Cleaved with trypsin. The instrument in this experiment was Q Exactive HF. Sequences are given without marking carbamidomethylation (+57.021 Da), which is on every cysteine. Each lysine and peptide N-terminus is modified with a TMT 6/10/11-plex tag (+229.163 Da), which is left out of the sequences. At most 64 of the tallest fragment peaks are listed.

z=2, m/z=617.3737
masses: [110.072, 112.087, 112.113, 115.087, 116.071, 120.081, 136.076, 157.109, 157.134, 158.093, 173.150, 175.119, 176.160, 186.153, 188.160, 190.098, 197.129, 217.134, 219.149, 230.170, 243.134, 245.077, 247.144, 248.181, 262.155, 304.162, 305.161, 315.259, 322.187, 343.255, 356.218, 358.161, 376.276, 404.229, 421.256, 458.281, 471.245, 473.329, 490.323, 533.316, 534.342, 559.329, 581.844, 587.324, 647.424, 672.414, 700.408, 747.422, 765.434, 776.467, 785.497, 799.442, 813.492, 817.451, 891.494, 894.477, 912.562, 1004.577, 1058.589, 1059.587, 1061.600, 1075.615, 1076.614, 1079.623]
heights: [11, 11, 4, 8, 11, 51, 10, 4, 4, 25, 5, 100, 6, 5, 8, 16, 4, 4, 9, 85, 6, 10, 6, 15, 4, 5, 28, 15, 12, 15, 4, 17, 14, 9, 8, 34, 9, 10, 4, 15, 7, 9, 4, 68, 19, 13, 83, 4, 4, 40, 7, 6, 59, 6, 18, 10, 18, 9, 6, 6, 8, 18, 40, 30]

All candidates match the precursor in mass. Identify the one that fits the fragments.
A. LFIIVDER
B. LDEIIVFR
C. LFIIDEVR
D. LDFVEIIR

The answer is B.

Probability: 0.99
Peaks accounted for: [(175.119, "y1"), (230.170, "intact tag"), (700.408, "b4"), (587.324, "b3"), (813.492, "b5"), (120.081, "Imm-F"), (776.467, "y6"), (458.281, "b2"), (305.161, "y2-NH3"), (158.093, "y1-NH3"), (647.424, "y5"), (891.494, "y7"), (912.562, "b6"), (358.161, "internal-DEI"), (343.255, "b1"), (315.259, "a1"), (672.414, "a4"), (322.187, "y2"), (112.087, "Imm-R-NH3"), (245.077, "internal-DE"), (219.149, "internal-VF-CO"), (559.329, "a3"), (471.245, "internal-DEII"), (404.229, "y3-NH3"), (421.256, "y3"), (785.497, "a5"), (534.342, "y4"), (243.134, "internal-EI"), (247.144, "internal-VF"), (356.218, "internal-EII"), (157.109, "y1-H2O")]